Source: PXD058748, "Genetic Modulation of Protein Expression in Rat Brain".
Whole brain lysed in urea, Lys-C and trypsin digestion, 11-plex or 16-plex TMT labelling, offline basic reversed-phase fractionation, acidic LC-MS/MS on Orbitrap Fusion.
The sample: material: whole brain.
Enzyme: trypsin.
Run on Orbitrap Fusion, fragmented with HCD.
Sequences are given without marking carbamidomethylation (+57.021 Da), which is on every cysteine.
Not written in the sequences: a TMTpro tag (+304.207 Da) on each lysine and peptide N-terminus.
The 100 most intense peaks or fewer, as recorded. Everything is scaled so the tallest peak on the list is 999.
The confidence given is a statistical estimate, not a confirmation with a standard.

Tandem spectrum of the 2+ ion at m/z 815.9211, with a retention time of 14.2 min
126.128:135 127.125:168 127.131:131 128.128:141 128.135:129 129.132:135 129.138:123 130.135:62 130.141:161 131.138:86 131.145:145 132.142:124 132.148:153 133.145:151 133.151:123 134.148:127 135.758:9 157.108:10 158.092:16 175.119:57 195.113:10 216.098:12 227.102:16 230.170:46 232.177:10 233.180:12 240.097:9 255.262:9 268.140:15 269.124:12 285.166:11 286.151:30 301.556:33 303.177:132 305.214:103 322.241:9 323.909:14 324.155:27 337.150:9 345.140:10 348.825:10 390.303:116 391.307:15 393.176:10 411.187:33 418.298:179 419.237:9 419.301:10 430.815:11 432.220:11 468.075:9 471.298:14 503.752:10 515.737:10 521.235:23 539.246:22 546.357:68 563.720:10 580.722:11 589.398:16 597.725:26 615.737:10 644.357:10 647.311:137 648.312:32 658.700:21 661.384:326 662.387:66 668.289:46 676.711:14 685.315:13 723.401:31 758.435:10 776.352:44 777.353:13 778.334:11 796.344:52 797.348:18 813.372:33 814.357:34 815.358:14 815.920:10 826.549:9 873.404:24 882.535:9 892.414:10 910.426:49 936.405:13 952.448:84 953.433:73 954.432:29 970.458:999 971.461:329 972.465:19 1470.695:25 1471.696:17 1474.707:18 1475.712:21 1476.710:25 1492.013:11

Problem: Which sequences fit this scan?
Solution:
- IQDPPESQEQR (very strong, 99%)

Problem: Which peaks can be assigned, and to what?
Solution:
* 126.128 = tag reporter
* 127.125 = tag reporter
* 127.131 = tag reporter
* 128.128 = tag reporter
* 128.135 = tag reporter
* 129.132 = tag reporter
* 129.138 = tag reporter
* 130.135 = tag reporter
* 130.141 = tag reporter
* 131.138 = tag reporter
* 131.145 = tag reporter
* 132.142 = tag reporter
* 132.148 = tag reporter
* 133.145 = tag reporter
* 133.151 = tag reporter
* 134.148 = tag reporter
* 157.108 = y1-H2O
* 158.092 = y1-NH3
* 175.119 = y1
* 195.113 = int PP
* 216.098 = int SQ
* 227.102 = int PE
* 285.166 = y2-H2O
* 286.151 = y2-NH3
* 303.177 = y2
* 305.214 = cleaved tag
* 324.155 = y5(2+)
* 345.140 = int ESQ
* 390.303 = a1
* 391.307 = a1 13C
* 411.187 = int PPES
* 418.298 = b1
* 419.301 = b1 13C
* 432.220 = y3
* 539.246 = int PPESQ
* 546.357 = b2
* 644.357 = b3-NH3
* 647.311 = y5
* 648.312 = y5 13C
* 661.384 = b3
* 662.387 = b3 13C
* 668.289 = int PPESQE
* 758.435 = b4
* 776.352 = y6
* 777.353 = y6 13C
* 815.920 = precursor(2+)
* 873.404 = y7
* 952.448 = y8-H2O
* 953.433 = y8-NH3
* 954.432 = y8-NH3 13C
* 970.458 = y8
* 971.461 = y8 13C
* 972.465 = y8 13C2

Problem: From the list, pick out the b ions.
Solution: b1, b2, b3 and b4.

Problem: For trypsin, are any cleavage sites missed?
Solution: None.

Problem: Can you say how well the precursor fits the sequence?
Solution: -0.4 ppm, based on a calculated m/z of 815.9214.